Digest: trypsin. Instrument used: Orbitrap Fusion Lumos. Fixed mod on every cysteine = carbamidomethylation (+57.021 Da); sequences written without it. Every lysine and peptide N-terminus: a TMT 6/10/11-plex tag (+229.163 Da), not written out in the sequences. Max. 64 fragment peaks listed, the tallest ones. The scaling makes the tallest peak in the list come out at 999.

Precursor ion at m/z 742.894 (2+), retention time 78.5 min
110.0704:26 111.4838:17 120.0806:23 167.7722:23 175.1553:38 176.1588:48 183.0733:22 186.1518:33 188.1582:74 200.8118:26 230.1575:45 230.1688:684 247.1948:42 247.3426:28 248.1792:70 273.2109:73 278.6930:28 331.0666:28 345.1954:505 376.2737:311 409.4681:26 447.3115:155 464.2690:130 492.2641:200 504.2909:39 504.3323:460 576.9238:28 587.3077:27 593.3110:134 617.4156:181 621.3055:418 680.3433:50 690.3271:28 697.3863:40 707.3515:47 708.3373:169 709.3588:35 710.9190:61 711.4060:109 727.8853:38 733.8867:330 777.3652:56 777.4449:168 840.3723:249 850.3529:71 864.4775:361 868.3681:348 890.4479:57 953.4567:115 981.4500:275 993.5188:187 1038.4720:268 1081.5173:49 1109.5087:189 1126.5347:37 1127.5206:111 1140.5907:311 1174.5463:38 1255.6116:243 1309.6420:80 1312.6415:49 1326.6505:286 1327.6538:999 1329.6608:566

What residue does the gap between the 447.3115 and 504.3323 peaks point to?
Between the peaks lies a gap of 57.0208, matching glycine (G), for which the residue mass is 57.0215.

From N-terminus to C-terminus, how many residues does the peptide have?
Its length is 9 residues.

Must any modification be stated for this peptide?
None.

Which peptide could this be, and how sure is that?
1. DFESCLGAK - 99%

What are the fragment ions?
120.0806 (imm(F)), 230.1688 (whole tag), 345.1954 (b1+), 376.2737 (y1+), 447.3115 (y2+), 464.2690 (a2+), 492.2641 (b2+), 504.3323 (y3+), 593.3110 (a3+), 617.4156 (y4+), 621.3055 (b3+), 680.3433 (a4+), 690.3271 (b4-H2O+), 708.3373 (b4+), 733.8867 (prec-H2O++), 777.4449 (y5+), 840.3723 (a5+), 850.3529 (b5-H2O+), 864.4775 (y6+), 868.3681 (b5+), 953.4567 (a6+), 981.4500 (b6+), 993.5188 (y7+), 1038.4720 (b7+), 1081.5173 (a8+), 1109.5087 (b8+), 1140.5907 (y8+)

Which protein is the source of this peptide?
Iron-responsive element-binding protein 1 (ACO1, A0ABI7X6T6), residues 388 to 396.

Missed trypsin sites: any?
None present.

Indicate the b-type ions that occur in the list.
b1, b2, b3, b4, b5, b6, b7 and b8.